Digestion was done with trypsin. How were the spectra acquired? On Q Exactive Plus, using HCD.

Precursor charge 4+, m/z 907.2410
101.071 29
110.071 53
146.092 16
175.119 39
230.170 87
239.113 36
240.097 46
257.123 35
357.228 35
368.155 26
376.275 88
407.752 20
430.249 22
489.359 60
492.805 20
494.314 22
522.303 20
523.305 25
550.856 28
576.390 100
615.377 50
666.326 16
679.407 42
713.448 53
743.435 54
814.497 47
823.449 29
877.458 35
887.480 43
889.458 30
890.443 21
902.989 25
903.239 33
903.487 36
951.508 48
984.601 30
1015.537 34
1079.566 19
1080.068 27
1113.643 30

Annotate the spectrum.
[(101.071, "imm Q"), (110.071, "imm H"), (230.170, "cleaved tag"), (239.113, "TH internal"), (257.123, "QQ internal"), (357.228, "y4 2+"), (376.275, "y1"), (407.752, "y5 2+"), (430.249, "b2"), (489.359, "y2"), (492.805, "y7 2+"), (494.314, "b5 2+"), (550.856, "b6 2+"), (576.390, "y3"), (615.377, "b7 2+"), (679.407, "b8 2+"), (713.448, "y4"), (743.435, "b9 2+"), (814.497, "y5"), (823.449, "b10 2+"), (887.480, "b11 2+"), (902.989, "precursor-NH3 4+"), (903.239, "precursor-NH3 4+ isotope"), (903.487, "precursor-NH3 4+ 2nd isotope"), (951.508, "b12 2+"), (984.601, "y7"), (1015.537, "b13 2+"), (1079.566, "b14 2+"), (1080.068, "b14 2+ isotope"), (1113.643, "y8")]

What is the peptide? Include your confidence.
{"(tmt)-AEISK(tmt)LEQQC(cam)QQQQQQVEGLTHSLK(tmt)": "99%"}

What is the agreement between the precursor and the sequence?
From the calculated m/z, 907.2448, an error of -4.2 ppm follows.

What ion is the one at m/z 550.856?
That's b6 2+ at m/z 550.856, in other words the first 6 residues (AEISKL), charge 2+.

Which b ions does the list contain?
b2, b5, b6, b7, b8, b9, b10, b11, b12, b13 and b14.